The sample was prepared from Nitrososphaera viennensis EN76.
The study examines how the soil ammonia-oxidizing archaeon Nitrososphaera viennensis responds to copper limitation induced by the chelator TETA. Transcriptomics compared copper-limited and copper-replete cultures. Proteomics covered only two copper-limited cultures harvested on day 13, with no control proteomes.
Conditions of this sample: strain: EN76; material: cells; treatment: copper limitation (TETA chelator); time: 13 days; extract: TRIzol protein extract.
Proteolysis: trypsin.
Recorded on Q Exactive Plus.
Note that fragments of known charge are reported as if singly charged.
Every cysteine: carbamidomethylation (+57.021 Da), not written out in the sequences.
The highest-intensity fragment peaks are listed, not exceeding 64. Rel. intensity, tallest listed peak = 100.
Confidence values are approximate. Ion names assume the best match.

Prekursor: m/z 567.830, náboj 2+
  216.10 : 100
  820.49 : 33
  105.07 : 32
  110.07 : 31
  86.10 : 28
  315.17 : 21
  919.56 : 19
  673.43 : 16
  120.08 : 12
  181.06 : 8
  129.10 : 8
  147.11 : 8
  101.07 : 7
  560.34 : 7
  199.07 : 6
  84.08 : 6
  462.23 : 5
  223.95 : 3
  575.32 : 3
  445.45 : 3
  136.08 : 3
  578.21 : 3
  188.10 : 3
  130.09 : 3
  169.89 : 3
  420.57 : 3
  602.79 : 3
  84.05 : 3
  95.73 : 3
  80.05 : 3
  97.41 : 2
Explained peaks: y1 +K 147.11, y5 560.34, y6 +I 673.43, y7 +F 820.49, y8 +V 919.56, b2 +SQ 216.10, b3 +V 315.17, b4 +F 462.23, b5 +I 575.32, y1-H2O 129.10, y1-NH3 130.09, b2-NH3 199.07, a2 188.10, Q-NH3 immonium 84.05, K-NH3 immonium 84.08, L/I immonium 86.10, Q immonium 101.07, F immonium 120.08
Likeliest peptide: SQVFITNVVK - high
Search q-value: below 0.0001 | Protein match: Type-4 uracil-DNA glycosylase (NVIE_002390, A0A060HGH5) | Protein's organism: Nitrososphaera viennensis | Neutral mass: 1133.645 Da | Order taken from the database: S1-Q2, T6-V9